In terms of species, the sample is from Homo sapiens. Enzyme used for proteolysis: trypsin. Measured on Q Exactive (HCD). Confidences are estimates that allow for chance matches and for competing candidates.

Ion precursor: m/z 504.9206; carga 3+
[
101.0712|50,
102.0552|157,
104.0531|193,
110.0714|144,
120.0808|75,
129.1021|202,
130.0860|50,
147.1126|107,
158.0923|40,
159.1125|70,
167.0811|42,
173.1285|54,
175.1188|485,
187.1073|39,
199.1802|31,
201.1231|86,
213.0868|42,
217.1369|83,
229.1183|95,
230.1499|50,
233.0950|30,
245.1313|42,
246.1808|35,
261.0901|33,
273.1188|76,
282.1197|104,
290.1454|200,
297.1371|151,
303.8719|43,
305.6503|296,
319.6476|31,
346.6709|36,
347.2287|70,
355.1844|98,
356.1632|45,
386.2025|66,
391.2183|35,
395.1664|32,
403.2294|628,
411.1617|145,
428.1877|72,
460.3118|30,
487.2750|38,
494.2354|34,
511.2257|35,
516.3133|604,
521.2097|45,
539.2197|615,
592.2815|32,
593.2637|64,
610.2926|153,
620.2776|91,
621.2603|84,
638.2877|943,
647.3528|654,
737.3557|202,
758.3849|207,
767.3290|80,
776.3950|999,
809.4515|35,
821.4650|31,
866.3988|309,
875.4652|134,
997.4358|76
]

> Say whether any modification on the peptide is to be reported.
The answer is no.

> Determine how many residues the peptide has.
A total of 13 residues.

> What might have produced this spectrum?
SGHEQVVEMLLDR, 99%

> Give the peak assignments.
y6 at 776.3950 | b6 at 638.2877 | y5 at 647.3528 | y3 at 403.2294 | b5 at 539.2197 | y4 at 516.3133 | y1 at 175.1188 | b8 at 866.3988 | y6-H2O at 758.3849 | b7 at 737.3557 | y2 at 290.1454 | imm(M) at 104.0531 | imm(E) at 102.0552 | a6 at 610.2926 | b4 at 411.1617 | imm(H) at 110.0714 | y7 at 875.4652 | b3 at 282.1197 | int(VE) at 229.1183 | b6-H2O at 620.2776 | int(VE-CO) at 201.1231 | b6-NH3 at 621.2603 | int(ML-CO) at 217.1369 | y2-NH3 at 273.1188 | b9 at 997.4358 | y3-NH3 at 386.2025 | imm(Q) at 101.0712 | b5-H2O at 521.2097 | int(ML) at 245.1313 | y1-NH3 at 158.0923 | a5 at 511.2257 | int(HEQV) at 494.2354 | int(EM) at 261.0901 | int(HEQ) at 395.1664 | b6++ at 319.6476 | int(EM-CO) at 233.0950

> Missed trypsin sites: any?
There are none.

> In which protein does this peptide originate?
Ankyrin-3 (ANK3, Q12955), residues 311 to 323.

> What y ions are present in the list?
y1, y2, y3, y4, y5, y6 and y7.

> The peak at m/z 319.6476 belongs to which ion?
Peak m/z 319.6476 -> b6++: the first 6 residues (SGHEQV), charge 2+.